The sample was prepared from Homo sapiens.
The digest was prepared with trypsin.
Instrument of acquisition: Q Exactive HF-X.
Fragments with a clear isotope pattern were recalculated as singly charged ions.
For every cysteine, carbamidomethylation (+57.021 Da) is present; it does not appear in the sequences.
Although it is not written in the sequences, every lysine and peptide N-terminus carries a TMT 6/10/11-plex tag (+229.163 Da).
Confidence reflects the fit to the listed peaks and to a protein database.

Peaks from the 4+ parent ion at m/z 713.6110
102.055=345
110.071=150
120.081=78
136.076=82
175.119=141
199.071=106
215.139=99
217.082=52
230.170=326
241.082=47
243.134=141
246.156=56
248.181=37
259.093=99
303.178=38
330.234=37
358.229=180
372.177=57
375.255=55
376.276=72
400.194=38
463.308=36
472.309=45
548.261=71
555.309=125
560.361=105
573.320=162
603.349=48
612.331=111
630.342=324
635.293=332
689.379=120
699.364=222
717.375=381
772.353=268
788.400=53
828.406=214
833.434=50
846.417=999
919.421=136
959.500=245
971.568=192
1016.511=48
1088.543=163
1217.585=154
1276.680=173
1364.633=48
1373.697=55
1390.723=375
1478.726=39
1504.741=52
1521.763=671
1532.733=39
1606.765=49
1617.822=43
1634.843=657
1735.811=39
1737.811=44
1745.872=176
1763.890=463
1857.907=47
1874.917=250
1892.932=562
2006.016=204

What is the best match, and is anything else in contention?
#1 QQSGSELEELMNKFHSMNQR (near certain, 99%)

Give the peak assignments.
175.12 -> y1, 303.18 -> y2, 548.26 -> y4, 635.29 -> y5, 772.35 -> y6, 919.42 -> y7, 1276.68 -> y8, 1390.72 -> y9, 1521.76 -> y10, 1634.84 -> y11, 1763.89 -> y12, 1892.93 -> y13, 2006.02 -> y14, 358.23 -> b1, 573.32 -> b3, 630.34 -> b4, 717.38 -> b5, 846.42 -> b6, 959.50 -> b7, 1088.54 -> b8, 1217.59 -> b9, 400.19 -> y3-NH3, 1373.70 -> y9-NH3, 1504.74 -> y10-NH3, 1617.82 -> y11-NH3, 1745.87 -> y12-H2O, 1874.92 -> y13-H2O, 555.31 -> b3-H2O, 612.33 -> b4-H2O, 699.36 -> b5-H2O, 828.41 -> b6-H2O, 330.23 -> a1, 689.38 -> a5, 199.07 -> internal SE-H2O, 215.14 -> internal EL-CO, 217.08 -> internal SE, 241.08 -> internal EE-H2O, 243.13 -> internal EL, 259.09 -> internal EE, 372.18 -> internal ELE, 472.31 -> internal NK, 603.35 -> internal MNK, 102.06 -> imm(E), 110.07 -> imm(H), 120.08 -> imm(F), 230.17 -> cleaved tag

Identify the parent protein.
Epidermal growth factor receptor kinase substrate 8-like protein 2 (EPS8L2, Q9H6S3), residues 691 to 710.

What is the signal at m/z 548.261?
The ion y4 gives the peak at m/z 548.261; it corresponds to the last 4 residues (MNQR), charge 1+.

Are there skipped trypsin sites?
missed=1; after K13.

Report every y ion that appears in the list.
y1, y2, y4, y5, y6, y7, y8, y9, y10, y11, y12, y13 and y14.